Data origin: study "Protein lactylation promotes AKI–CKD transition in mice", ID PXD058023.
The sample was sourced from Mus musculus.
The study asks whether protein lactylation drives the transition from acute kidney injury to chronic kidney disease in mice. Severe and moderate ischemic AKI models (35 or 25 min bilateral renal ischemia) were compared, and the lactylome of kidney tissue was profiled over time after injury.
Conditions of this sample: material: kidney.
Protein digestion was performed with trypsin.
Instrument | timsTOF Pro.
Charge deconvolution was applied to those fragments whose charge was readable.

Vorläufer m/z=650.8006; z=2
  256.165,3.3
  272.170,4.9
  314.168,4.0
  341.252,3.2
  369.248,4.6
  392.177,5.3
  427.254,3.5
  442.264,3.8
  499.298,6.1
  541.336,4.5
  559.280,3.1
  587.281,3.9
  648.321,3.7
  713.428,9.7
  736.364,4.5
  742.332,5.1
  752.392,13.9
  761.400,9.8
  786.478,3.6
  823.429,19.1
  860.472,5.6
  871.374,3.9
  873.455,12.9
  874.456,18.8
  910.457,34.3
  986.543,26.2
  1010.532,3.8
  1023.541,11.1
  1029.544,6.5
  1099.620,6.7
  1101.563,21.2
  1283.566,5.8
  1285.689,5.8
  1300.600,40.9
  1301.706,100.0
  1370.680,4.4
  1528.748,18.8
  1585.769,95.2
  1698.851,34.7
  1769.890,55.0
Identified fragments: -
Plausible peptides: no confident match
Observed mass: 1299.587 Da